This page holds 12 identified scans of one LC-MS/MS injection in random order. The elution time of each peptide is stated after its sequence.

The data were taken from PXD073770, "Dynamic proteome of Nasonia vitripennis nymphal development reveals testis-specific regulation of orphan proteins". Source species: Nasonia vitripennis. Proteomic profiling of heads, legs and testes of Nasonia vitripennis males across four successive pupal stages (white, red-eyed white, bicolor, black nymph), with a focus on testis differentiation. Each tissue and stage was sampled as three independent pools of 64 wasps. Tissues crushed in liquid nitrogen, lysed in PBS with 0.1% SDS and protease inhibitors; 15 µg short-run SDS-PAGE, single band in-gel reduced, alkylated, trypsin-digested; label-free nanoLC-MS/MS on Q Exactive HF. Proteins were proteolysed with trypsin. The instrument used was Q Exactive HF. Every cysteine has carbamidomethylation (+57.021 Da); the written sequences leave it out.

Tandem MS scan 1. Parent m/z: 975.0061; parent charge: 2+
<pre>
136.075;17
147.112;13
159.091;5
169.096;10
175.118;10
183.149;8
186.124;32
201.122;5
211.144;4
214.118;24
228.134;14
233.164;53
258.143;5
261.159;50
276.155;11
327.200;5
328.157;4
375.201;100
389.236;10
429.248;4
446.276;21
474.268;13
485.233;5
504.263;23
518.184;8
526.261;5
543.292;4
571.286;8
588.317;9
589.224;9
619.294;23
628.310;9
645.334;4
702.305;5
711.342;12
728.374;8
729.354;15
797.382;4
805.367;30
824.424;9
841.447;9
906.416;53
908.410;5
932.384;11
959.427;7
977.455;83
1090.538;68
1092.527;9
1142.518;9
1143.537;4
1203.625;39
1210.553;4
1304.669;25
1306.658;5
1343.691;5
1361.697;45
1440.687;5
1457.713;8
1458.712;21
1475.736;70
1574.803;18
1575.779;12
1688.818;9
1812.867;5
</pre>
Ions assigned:
  147.112 y1 +K
  276.155 y2 +E
  389.236 y3 +I
  504.263 y4 +D
  619.294 y5 +D
  805.367 y6 +W
  906.416 y7 +T
  977.455 y8 +A
  1090.538 y9 +L
  1203.625 y10 +L
  1304.669 y11 +T
  1361.697 y12 +G
  1475.736 y13 +N
  1574.803 y14 +V
  261.159 b2 +FL
  375.201 b3 +N
  474.268 b4 +V
  588.317 b5 +N
  645.334 b6 +G
  258.143 y2-H2O
  1343.691 y12-H2O
  1457.713 y13-H2O
  1458.712 y13-NH3
  571.286 b5-NH3
  628.310 b6-NH3
  728.374 b7-H2O
  729.354 b7-NH3
  841.447 b8-H2O
  233.164 a2
  446.276 a4
  186.124 internal-NV-CO
  214.118 internal-NV
  228.134 internal-LN
  327.200 internal-LNV
  518.184 internal-TWDD
  159.091 immonium W
Top candidate: FLNVNGTLLATWDDIEK (prob. 0.99)
RT (min): 86.0

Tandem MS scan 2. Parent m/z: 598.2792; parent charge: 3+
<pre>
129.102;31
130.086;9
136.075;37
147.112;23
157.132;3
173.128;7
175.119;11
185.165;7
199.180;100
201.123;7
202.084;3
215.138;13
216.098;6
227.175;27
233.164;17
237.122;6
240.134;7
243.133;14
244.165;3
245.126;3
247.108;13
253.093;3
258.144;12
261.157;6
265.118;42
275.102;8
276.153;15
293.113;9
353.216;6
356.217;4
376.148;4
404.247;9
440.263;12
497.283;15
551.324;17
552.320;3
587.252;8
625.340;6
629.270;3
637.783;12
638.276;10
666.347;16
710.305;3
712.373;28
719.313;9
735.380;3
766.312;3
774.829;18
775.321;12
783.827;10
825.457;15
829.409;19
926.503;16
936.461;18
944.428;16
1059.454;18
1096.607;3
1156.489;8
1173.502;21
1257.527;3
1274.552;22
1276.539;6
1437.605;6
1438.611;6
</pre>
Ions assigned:
  147.112 y1 +K
  276.153 y2 +E
  404.247 y3 +K
  551.324 y4 +F
  666.347 y5 +D
  829.409 y6 +Y
  944.428 y7 +D
  1059.454 y8 +D
  1173.502 y9 +N
  587.252 y9^2+
  1274.552 y10 +T
  637.783 y10^2+
  1437.605 y11 +Y
  719.313 y11^2+
  783.827 y12^2+ +E
  227.175 b2 +II
  356.217 b3 +E
  129.102 y1-H2O
  130.086 y1-NH3
  258.144 y2-H2O
  1156.489 y9-NH3
  1257.527 y10-NH3
  629.270 y10-NH3^2+
  710.305 y11-H2O^2+
  774.829 y12-H2O^2+
  775.321 y12-NH3^2+
  199.180 a2
  215.138 internal-IE-CO
  216.098 internal-TN
  237.122 internal-YT-CO
  243.133 internal-IE
  247.108 internal-YT-H2O
  265.118 internal-YT
  275.102 internal-EY-H2O
  293.113 internal-EY
  136.075 immonium Y
  1438.611 y11 iso1
Top candidate: IIEYTNDDYDFKEK (prob. 0.99)
Probable second peptide in the scan: VGLTLSQGPPAR, charge 2, m/z 598.34; its peaks: y1 175.119, y4 440.263, y5 497.283, y6 625.340, y7 712.373, y8 825.457, y9 926.503, y11 1096.607
RT (min): 45.1

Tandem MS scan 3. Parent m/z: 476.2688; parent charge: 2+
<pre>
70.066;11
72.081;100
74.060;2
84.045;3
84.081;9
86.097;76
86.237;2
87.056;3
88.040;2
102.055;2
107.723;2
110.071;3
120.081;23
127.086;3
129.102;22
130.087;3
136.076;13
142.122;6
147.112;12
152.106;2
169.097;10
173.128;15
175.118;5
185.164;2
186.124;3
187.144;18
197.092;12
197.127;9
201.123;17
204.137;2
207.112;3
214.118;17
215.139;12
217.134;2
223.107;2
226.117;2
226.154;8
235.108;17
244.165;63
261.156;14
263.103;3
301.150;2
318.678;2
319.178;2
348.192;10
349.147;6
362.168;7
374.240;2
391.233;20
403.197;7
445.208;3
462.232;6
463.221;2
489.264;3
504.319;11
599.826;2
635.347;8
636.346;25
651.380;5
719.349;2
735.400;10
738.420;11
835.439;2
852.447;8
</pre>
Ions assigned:
  147.112 y1 +K
  244.165 y2 +P
  391.233 y3 +F
  504.319 y4 +L
  651.380 y5 +F
  738.420 y6 +S
  214.118 b2 +VN
  301.150 b3 +S
  129.102 y1-H2O
  130.087 y1-NH3
  226.154 y2-H2O
  835.439 y7-NH3
  197.092 b2-NH3
  186.124 a2
  207.112 internal-SF-CO
  235.108 internal-SF
  348.192 internal-SFL
  349.147 internal-NSF
  462.232 internal-NSFL
  70.066 immonium P
  72.081 immonium V
  84.081 immonium K-NH3
  86.097 immonium L/I
  87.056 immonium N
  120.081 immonium F
Top candidate: VNSFLFPK (prob. 0.99)
RT (min): 59.6

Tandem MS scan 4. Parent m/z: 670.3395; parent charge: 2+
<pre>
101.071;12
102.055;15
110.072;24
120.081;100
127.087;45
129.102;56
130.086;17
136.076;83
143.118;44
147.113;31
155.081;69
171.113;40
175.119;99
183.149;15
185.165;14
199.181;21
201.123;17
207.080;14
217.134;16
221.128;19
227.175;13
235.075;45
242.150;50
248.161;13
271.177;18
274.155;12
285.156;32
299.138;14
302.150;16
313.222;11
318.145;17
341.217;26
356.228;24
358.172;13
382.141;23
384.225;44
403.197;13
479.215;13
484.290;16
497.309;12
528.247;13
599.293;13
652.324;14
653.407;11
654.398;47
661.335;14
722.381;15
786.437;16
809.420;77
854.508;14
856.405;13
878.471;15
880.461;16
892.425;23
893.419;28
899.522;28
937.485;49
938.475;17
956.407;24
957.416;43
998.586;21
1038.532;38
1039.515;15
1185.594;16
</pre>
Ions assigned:
  147.113 y1 +K
  528.247 y4 +SYM
  599.293 y5 +A
  809.420 y7 +PI
  880.461 y8 +A
  937.485 y9 +G
  1038.532 y10 +T
  1185.594 y11 +F
  155.081 b2 +GP
  302.150 b3 +F
  403.197 b4 +T
  129.102 y1-H2O
  130.086 y1-NH3
  127.087 a2
  274.155 a3
  661.335 precursor-H2O^2+
  382.141 internal-SYM
  120.081 immonium F
  136.076 immonium Y
Top candidate: GPFTGAPIASYMK (prob. 0.99)
Probable second peptide in the scan: AVAVVIDPIQSVK, charge 2, m/z 669.90; its peaks: b2 171.113, b3 242.150, b4 341.217, y7 786.437, y8 899.522, y9 998.586
RT (min): 66.8

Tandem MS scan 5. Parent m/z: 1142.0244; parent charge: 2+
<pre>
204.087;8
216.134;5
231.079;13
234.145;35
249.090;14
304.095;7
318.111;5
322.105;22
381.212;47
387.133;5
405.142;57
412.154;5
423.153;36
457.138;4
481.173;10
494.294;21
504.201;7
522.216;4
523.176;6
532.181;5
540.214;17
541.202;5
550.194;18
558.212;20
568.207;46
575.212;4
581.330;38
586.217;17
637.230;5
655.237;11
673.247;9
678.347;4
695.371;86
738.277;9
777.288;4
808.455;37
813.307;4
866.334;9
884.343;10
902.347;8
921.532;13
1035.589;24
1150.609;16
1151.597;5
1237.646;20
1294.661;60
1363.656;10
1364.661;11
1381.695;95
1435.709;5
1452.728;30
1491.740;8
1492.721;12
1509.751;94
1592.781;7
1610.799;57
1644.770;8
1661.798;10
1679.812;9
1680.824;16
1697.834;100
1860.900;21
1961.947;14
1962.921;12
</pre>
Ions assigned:
  234.145 y2 +SK
  381.212 y3 +F
  494.294 y4 +L
  581.330 y5 +S
  695.371 y6 +N
  808.455 y7 +I
  921.532 y8 +L
  1035.589 y9 +N
  1150.609 y10 +D
  1237.646 y11 +S
  1294.661 y12 +G
  1381.695 y13 +S
  1452.728 y14 +A
  1509.751 y15 +G
  1610.799 y16 +T
  1697.834 y17 +S
  1860.900 y18 +Y
  1961.947 y19 +T
  322.105 b3 +SSM[+15.9949]
  423.153 b4 +T
  586.217 b5 +Y
  673.247 b6 +S
  902.347 b9 +TGA
  216.134 y2-H2O
  678.347 y6-NH3
  1364.661 y13-NH3
  1435.709 y14-NH3
  1491.740 y15-H2O
  1492.721 y15-NH3
  1592.781 y16-H2O
  1679.812 y17-H2O
  304.095 b3-H2O
  405.142 b4-H2O
  522.216 b5-CH4SO
  568.207 b5-H2O
  655.237 b6-H2O
  813.307 b8-H2O
  884.343 b9-H2O
  231.079 internal-M[+15.9949]T-H2O
  249.090 internal-M[+15.9949]T
  412.154 internal-M[+15.9949]TY
  1680.824 y17-H2O iso1
Top candidate: SSM[+15.9949]TYSTGASGSDNLINSLFSK (prob. 0.99)
RT (min): 80.7

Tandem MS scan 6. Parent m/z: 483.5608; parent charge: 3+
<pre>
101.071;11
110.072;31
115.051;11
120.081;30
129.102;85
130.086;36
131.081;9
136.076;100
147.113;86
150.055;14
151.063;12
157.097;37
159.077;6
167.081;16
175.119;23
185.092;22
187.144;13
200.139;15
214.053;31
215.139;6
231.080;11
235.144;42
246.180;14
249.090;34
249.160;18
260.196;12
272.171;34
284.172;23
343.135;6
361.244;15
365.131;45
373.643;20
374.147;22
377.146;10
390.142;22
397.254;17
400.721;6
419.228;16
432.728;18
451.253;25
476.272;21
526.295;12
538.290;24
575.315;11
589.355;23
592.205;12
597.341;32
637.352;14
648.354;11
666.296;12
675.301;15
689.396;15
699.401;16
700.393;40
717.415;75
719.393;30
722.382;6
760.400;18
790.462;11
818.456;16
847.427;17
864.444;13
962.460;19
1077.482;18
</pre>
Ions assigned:
  147.113 y1 +K
  284.172 y2 +H
  397.254 y3 +L
  526.295 y4 +E
  597.341 y5 +A
  760.400 y6 +Y
  847.427 y7 +S
  962.460 y8 +D
  1077.482 y9 +D
  675.301 y13^2+
  157.097 b2 +VG
  130.086 y1-NH3
  666.296 y13-H2O^2+
  129.102 a2
  110.072 immonium H
  136.076 immonium Y
Top candidate: VGGGTDDSYAELHK (prob. 0.99)
Probable second peptide in the scan: TM[+15.9949]QIDTLK, charge 2, m/z 483.25; its peaks: b2 249.090, y2 260.196, y3 361.244, b3 377.146, y4 476.272, y5 589.355, y6 717.415, y7 864.444
RT (min): 24.7

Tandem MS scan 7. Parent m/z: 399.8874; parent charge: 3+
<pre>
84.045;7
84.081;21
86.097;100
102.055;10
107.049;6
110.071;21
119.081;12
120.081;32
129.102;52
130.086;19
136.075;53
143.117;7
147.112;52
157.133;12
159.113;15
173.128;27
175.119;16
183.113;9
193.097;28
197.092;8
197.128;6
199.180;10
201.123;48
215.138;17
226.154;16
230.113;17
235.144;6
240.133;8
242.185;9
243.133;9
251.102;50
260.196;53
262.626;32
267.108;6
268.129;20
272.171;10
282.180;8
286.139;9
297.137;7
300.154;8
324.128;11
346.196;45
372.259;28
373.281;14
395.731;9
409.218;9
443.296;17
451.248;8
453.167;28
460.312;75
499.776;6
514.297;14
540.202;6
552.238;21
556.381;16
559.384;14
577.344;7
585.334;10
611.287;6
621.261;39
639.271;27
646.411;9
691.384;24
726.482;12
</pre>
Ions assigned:
  147.112 y1 +K
  260.196 y2 +L
  373.281 y3 +I
  460.312 y4 +S
  559.384 y5 +V
  646.411 y6 +S
  324.128 b3 +ADH
  453.167 b4 +E
  552.238 b5 +V
  639.271 b6 +S
  129.102 y1-H2O
  130.086 y1-NH3
  242.185 y2-H2O
  621.261 b6-H2O
  84.045 immonium E-H2O
  84.081 immonium K-NH3
  86.097 immonium L/I
  102.055 immonium E
  110.071 immonium H
Top candidate: ADHEVSVSILK (prob. 0.99)
RT (min): 39.0

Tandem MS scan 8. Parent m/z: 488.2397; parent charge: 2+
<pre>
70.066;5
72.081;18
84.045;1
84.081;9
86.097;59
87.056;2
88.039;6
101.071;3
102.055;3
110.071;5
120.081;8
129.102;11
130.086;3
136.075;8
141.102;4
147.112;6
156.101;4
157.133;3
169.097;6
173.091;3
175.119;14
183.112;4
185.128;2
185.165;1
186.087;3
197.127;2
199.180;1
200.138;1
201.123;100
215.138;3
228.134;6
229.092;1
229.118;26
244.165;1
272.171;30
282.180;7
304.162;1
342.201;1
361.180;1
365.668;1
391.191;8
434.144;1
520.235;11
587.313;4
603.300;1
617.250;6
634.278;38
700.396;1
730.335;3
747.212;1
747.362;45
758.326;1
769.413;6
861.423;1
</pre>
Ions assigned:
  175.119 y1 +R
  304.162 y2 +E
  391.191 y3 +S
  520.235 y4 +E
  634.278 y5 +N
  747.362 y6 +L
  229.118 b2 +DI
  342.201 b3 +L
  617.250 y5-NH3
  730.335 y6-NH3
  365.668 y6-NH3^2+
  88.039 a1
  201.123 a2
  200.138 internal-LN-CO
  228.134 internal-LN
  84.045 immonium E-H2O
  86.097 immonium L/I
  87.056 immonium N
  102.055 immonium E
Top candidate: DILNESER (prob. 0.99)
RT (min): 33.7

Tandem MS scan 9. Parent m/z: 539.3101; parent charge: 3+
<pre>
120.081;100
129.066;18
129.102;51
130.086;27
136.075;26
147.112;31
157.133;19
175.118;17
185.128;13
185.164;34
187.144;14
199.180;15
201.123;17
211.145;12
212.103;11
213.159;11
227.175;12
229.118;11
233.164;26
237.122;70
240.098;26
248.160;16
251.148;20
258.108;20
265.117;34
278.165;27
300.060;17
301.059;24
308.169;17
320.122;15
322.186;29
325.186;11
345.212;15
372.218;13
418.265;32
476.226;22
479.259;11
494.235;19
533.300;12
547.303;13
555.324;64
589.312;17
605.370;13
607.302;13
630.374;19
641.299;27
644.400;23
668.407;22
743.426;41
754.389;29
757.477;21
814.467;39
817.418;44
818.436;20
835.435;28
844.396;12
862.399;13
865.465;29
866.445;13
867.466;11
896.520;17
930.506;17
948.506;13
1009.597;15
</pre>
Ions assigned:
  147.112 y1 +K
  248.160 y2 +T
  418.265 y4 +GL
  555.324 y5 +H
  278.165 y5^2+
  668.407 y6 +I
  896.520 y8 +DI
  1009.597 y9 +L
  630.374 y11^2+ +HL
  258.108 b2 +EQ
  494.235 b4 +VH
  835.435 b7 +LLD
  948.506 b8 +I
  129.102 y1-H2O
  130.086 y1-NH3
  201.123 y4-NH3^2+
  240.098 b2-H2O
  476.226 b4-H2O
  589.312 b5-H2O
  817.418 b7-H2O
  930.506 b8-H2O
  533.300 precursor-H2O^3+
  308.169 internal-IHG
  479.259 internal-HLLD
Top candidate: EQVHLLDIIHGLTK (prob. 0.99)
RT (min): 76.2

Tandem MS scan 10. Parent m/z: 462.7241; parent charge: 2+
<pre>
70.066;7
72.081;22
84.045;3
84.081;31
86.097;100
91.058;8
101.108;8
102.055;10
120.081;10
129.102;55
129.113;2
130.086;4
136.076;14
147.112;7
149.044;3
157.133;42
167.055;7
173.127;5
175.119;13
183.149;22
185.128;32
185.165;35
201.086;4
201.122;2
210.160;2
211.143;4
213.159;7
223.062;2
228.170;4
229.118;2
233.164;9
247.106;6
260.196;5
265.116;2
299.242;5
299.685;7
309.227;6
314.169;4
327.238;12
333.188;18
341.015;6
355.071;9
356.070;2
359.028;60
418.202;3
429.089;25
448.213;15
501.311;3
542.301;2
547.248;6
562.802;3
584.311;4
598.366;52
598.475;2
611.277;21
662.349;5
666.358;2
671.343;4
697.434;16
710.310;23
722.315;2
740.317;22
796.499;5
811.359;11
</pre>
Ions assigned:
  175.119 y1 +R
  333.188 y3 +SA
  448.213 y4 +D
  611.277 y5 +Y
  740.317 y6 +E
  811.359 y7 +A
  185.128 b2 +LA
  314.169 b3 +E
  722.315 y6-H2O
  157.133 a2
  84.045 immonium E-H2O
  86.097 immonium L/I
  102.055 immonium E
  129.113 immonium R
  136.076 immonium Y
Top candidate: LAEYDSAR (prob. 0.99)
Probable second peptide in the scan: KVVPGAVVR, charge 2, m/z 462.80; its peaks: b2 228.170, b3 327.238, y5 501.311, y6 598.366, y7 697.434, y8 796.499
RT (min): 19.3

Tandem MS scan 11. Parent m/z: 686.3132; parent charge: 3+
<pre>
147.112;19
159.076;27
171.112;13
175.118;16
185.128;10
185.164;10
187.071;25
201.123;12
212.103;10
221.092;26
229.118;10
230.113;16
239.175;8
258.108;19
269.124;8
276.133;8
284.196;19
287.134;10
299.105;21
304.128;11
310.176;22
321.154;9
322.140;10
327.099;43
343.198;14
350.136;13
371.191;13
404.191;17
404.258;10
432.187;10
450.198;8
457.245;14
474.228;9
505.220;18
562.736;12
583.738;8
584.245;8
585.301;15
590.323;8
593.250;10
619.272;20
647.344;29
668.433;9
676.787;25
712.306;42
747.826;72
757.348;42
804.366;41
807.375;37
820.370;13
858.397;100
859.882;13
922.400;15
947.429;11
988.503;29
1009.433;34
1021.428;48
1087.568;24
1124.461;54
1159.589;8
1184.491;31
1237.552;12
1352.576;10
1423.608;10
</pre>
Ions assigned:
  175.118 y1 +R
  404.258 y3 +TK
  590.323 y5 +GE
  647.344 y6 +G
  807.375 y7 +C
  404.191 y7^2+
  922.400 y8 +D
  1009.433 y9 +S
  505.220 y9^2+
  1124.461 y10 +D
  562.736 y10^2+
  1237.552 y11 +I
  619.272 y11^2+
  1352.576 y12 +D
  676.787 y12^2+
  1423.608 y13 +A
  712.306 y13^2+
  747.826 y14^2+ +A
  804.366 y15^2+ +L
  947.429 y18^2+ +GTQ
  221.092 b2 +YG
  322.140 b3 +T
  450.198 b4 +Q
  859.882 y16-NH3^2+
  304.128 b3-H2O
  432.187 b4-H2O
  159.076 internal-GT
  185.128 internal-LA
  187.071 internal-AD
  201.123 internal-DI-CO
  212.103 internal-TQ-H2O
  229.118 internal-DI
  230.113 internal-TQ
  258.108 internal-AAD
  269.124 internal-GTQ-H2O
  287.134 internal-GTQ
  343.198 internal-TQL
  371.191 internal-LAAD
Top candidate: YGTQLAADIDSDCGGETKR (prob. 0.99)
RT (min): 39.5

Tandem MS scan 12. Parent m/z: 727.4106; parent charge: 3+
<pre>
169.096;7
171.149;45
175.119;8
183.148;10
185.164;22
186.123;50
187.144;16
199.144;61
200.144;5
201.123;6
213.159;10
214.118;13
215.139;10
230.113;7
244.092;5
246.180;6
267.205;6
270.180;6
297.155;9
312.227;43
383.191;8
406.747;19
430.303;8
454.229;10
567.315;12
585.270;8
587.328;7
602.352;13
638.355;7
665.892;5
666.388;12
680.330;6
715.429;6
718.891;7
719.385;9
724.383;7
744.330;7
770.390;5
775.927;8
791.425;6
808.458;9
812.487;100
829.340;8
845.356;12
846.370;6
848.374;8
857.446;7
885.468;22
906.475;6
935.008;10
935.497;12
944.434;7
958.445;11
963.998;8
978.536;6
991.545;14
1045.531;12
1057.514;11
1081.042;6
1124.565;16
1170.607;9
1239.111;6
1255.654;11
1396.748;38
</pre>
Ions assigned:
  246.180 y2 +VK
  430.303 y4 +AL
  602.352 y6 +GD
  715.429 y7 +L
  812.487 y8 +P
  406.747 y8^2+
  1396.748 y13
  791.425 y15^2+ +GK
  885.468 y17^2+ +GM
  935.008 y18^2+ +V
  991.545 y19^2+ +L
  199.144 b2 +VV
  312.227 b3 +L
  1255.654 b12
  1124.565 b11-NH3
  724.383 b14-H2O^2+
  171.149 a2
  185.164 internal-VL-CO
  186.123 internal-GK
  213.159 internal-VL
  244.092 internal-GDA
  270.180 internal-LVG
  383.191 internal-PLGD
  454.229 internal-PLGDA
  567.315 internal-PLGDAL
  585.270 internal-PEMNI
Top candidate: VVLVGMGKPEMNIPLGDALVK (prob. 0.99)
RT (min): 79.8